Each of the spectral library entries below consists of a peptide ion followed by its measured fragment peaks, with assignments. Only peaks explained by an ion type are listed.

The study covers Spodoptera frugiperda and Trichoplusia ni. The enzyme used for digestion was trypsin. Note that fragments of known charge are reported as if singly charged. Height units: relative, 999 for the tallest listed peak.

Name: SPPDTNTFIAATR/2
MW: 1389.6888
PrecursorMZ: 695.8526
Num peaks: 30
120.081 87 immonium F
157.097 919 a(2)+
167.082 19 b(2)-H2O+
175.119 98 y(1)+
185.092 327 b(2)+
195.113 17 int PP
213.087 77 int PD
259.140 20 y(2)-NH3+
264.134 37 b(3)-H2O+
276.167 32 y(2)+
282.143 40 b(3)+
310.139 52 int PPD
314.134 37 int PDT
347.203 42 y(3)+
418.241 97 y(4)+
428.177 19 int PDTN
531.325 79 y(5)+
676.289 16 int PDTNTF
678.394 110 y(6)+
779.440 106 y(7)+
876.462 17 y(8)-NH3+
893.483 116 y(8)+
977.508 17 y(9)-NH3+
994.531 273 y(9)+
1092.534 22 y(10)-NH3+
1109.558 170 y(10)+
1188.596 154 y(11)-H2O+
1206.611 999 y(11)+
1285.650 60 y(12)-H2O+
1303.663 446 y(12)+
Confidence: 99%